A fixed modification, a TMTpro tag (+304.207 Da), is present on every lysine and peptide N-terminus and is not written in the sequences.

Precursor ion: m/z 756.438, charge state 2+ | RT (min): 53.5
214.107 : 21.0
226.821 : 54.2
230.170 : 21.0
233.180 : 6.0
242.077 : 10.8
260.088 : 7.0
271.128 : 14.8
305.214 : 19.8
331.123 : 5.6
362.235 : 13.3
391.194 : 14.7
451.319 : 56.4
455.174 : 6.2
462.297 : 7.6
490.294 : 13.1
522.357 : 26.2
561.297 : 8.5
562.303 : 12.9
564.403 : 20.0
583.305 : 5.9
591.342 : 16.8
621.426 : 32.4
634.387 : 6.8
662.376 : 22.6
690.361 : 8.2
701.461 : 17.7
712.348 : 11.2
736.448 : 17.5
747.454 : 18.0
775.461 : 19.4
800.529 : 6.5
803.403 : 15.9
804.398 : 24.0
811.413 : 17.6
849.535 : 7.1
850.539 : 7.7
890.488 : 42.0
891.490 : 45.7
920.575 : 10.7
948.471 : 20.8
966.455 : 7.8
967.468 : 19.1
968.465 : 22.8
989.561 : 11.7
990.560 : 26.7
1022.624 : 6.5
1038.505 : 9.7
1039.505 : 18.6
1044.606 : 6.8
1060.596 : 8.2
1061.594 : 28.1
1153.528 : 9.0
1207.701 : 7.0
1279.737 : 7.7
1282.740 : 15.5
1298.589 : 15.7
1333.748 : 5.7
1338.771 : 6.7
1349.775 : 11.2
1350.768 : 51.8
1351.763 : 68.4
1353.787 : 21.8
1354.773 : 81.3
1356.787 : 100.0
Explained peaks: 451.319 y1 +K | 564.403 y2 +L | 701.461 y3 +H | 800.529 y4 +V | 1044.606 y6 +DE | 583.305 b2 +YD | 712.348 b3 +E | 811.413 b4 +V | 948.471 b5 +H | 305.214 intact tag
Best candidate: YDEVHLK - strong, 90%
Modified residues: only the fixed ones; Molecular formula: C57[13C]14H112N12[15N]4O19; Bonds covered: 6 of 6; Protein: Endonuclease/exonuclease/phosphatase domain-containing protein (Bd2360, Q6MKM8); Precursor neutral mass: 1510.861 Da; Residues whose order the peaks leave open: none
Probable second peptide in the scan: GQTALDVAK (2+, m/z 755.96): 490.294 b2 | 522.357 y2 | 591.342 b3 | 621.426 y3 | 662.376 b4 | 736.448 y4 | 775.461 b5 | 849.535 y5 | 890.488 b6 | 920.575 y6 | 989.561 b7 | 1060.596 b8

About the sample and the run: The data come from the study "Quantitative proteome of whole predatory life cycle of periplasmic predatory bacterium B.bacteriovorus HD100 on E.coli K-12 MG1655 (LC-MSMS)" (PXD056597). The sample is from Bdellovibrio bacteriovorus HD100. Experimental condition: strain: HD100 and K-12 MG1655; material: cell pellet; genotype: wild type; medium: Ca/HEPES buffer. Proteins were proteolysed with trypsin. MS/MS acquired on Orbitrap Fusion Lumos.